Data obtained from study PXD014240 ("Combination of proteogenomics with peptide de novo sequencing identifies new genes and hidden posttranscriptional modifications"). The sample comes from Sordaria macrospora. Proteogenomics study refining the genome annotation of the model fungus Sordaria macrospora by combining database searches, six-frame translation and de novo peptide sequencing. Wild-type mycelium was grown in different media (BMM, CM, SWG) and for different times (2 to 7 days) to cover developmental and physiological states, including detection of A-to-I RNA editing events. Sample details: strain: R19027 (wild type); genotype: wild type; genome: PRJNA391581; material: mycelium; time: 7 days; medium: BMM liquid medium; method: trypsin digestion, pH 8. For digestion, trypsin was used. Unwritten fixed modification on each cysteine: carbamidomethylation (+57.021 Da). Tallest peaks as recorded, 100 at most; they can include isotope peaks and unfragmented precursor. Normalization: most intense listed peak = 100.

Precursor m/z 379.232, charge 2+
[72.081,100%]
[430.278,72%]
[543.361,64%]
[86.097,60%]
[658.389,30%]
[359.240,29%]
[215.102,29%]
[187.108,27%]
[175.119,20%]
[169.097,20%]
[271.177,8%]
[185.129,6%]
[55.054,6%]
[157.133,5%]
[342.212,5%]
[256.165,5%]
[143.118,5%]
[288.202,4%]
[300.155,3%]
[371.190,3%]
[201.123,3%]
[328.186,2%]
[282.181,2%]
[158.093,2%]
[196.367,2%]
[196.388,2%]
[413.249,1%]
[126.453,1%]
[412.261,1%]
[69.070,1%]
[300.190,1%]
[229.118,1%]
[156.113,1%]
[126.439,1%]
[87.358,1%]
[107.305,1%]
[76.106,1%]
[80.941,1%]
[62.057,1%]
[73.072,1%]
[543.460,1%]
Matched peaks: {"175.119": "y_1+", "288.202": "y_2+", "359.240": "y_3+", "430.278": "y_4+", "543.361": "y_5+", "658.389": "y_6+", "215.102": "b_2+", "328.186": "b_3+", "158.093": "y_1-NH3+", "271.177": "y_2-NH3+", "342.212": "y_3-NH3+", "413.249": "y_4-NH3+", "187.108": "a_2+", "300.190": "a_3+", "157.133": "int IA-CO", "185.129": "int IA", "201.123": "int DI-CO", "229.118": "int DI", "256.165": "int IAA", "300.155": "int DIA", "371.190": "int DIAA", "72.081": "V immonium", "86.097": "L/I immonium"}
Plausible peptides:
  VDIAALR 50%
  VDIAAIR 50%